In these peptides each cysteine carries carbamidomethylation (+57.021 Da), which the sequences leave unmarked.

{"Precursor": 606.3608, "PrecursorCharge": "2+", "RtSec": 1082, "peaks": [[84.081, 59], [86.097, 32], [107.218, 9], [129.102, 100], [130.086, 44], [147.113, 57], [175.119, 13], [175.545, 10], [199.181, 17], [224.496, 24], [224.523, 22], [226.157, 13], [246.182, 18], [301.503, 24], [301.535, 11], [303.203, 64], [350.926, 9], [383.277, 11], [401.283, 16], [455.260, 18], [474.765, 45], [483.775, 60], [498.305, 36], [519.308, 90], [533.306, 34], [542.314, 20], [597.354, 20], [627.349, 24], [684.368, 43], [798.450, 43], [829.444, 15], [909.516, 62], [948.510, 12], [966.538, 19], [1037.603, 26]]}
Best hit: IIRDEGPKGVK
Match probability: 99%
Molecular formula: C53H94N16O16
Backbone bonds with an ion: 7 of 10
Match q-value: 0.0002
From protein: Nucleotide-binding protein OGH68_21505 (OGH68_21505, A0ABY6I9V0)
Position in protein: 112-122
Species: Streptomyces peucetius
Order not shown by the fragments: I1-R3, P7-K8
Explained peaks:
84.081  Imm-K-17
86.097  Imm-L/I
129.102  y1-18
130.086  y1-17
147.113  y1
199.181  a2
226.157  internal PK
246.182  y2
303.203  y3
383.277  b3
455.260  b8^2
474.765  b9-18^2
483.775  b9^2
498.305  b4
533.306  b10^2
597.354  precursor-18^2
627.349  b5
684.368  b6
829.444  y8
909.516  b8
966.538  b9

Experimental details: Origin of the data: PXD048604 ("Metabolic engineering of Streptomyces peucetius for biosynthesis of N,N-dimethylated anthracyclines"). Sampled organism(s): Streptomyces peucetius subsp. caesius. The protein sample was treated with trypsin for digestion. How were the spectra acquired? On Q Exactive HF, using HCD.